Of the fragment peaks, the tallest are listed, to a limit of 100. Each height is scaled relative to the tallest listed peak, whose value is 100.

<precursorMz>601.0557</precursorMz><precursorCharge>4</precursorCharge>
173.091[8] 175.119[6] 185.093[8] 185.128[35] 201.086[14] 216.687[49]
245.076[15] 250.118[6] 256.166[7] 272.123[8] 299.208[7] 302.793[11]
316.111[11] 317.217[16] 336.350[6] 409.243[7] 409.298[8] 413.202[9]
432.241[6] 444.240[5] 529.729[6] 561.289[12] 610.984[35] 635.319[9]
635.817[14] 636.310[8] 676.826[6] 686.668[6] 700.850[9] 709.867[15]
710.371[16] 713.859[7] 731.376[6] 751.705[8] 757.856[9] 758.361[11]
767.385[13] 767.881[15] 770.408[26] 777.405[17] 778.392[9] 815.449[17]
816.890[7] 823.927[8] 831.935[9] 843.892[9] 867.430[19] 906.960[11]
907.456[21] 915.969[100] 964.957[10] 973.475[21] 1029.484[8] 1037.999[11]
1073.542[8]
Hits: {"AIAAEDPSLDFRNNPTKEDLGK": "99%"}
Mods: none | Elemental formula: C103H165N29O37 | Mass error: +0.7 ppm | Explained intensity: 71% | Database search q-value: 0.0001 | From protein: KAT8 regulatory NSL complex subunit 1 (Kansl1, Q80TG1) | Location: 53-74 | Measured neutral mass: 2400.194 Da | Residues whose order the peaks leave open: F11-N13, P15-K17, L20-K22
Interpreted peaks: y16++ 915.969, b2 185.128, y16+++ 610.984, y17++ 973.475, y16-NH3++ 907.456, y15++ 867.430, y21+++ 777.405, y3 317.217, y12++ 13C 710.371, ED internal 245.076, y13++ 13C 767.881, y12++ 709.867, b12-NH3++ 13C 635.817, AE internal 201.086, y13++ 767.385, y5 561.289, y18++ 1037.999, AED internal 316.111, y16-H2O++ 906.960, b14++ 13C 758.361, y17-NH3++ 964.957, b12-NH3++ 635.319, b14++ 757.856, b13++ 700.850, DPSL internal 413.202, y19++ 1073.542, y14++ 823.927, AAE internal 272.123, PS internal 185.093, AE-CO internal 173.091, y18-NH3++ 1029.484, b3 256.166, y3-H2O 299.208, y4 432.241, y8++ 444.240

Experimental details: Biological source: Mus musculus. Sample details: strain: NRAS-mutated mouse melanoma cells; material: cultured melanoma cells; medium: HAM F-12 with 10% fetal bovine serum; extract: anti-ARAF immunoprecipitation, on-bead tryptic digest. Protein digestion was performed with trypsin. Instrument: Q Exactive HF-X (fragmentation by HCD).